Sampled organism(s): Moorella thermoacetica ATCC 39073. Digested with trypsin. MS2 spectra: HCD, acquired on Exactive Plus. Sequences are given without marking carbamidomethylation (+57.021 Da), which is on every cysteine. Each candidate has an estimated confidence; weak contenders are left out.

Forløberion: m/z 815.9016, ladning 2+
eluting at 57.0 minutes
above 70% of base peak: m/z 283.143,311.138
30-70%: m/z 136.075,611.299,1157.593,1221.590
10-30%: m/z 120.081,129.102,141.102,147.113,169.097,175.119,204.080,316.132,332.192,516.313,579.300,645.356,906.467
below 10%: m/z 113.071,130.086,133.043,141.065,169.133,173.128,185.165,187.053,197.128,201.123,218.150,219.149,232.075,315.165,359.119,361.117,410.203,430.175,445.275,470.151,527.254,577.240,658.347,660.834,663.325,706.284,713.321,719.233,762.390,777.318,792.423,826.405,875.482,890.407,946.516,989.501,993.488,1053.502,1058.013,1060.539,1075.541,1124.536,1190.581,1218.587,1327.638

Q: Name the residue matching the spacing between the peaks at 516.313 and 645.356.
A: The gap equals 129.043 and corresponds to glutamate (E), which has a residue mass of 129.043.

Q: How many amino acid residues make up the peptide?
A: The peptide has 14 residues.

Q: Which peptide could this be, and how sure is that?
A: FYVPAM[Oxidation]NFEAINAK - high

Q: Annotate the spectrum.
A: 283.143 is a2, 311.138 is b2, 611.299 is y11++, 136.075 is Imm-Y, 1221.590 is y11, 1157.593 is y11-CH4SO, 120.081 is Imm-F, 579.300 is y11-CH4SO++, 129.102 is y1-H2O, 332.192 is y3, 906.467 is y8, 169.097 is int PA, 516.313 is y5, 645.356 is y6, 141.102 is int PA-CO, 316.132 is int PAM[Oxidation], 147.113 is y1, 660.834 is y12++, 1124.536 is y10, 1053.502 is y9, 218.150 is y2, 989.501 is y9-CH4SO, 792.423 is y7, 201.123 is y2-NH3, 445.275 is y4, 1060.539 is y10-CH4SO, 706.284 is int PAM[Oxidation]NFE, 315.165 is y3-NH3, 130.086 is y1-NH3, 577.240 is int PAM[Oxidation]NF, 197.128 is int VP, 430.175 is int PAM[Oxidation]N, 410.203 is b3, 527.254 is y9++, 169.133 is int VP-CO

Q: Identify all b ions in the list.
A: b2 and b3.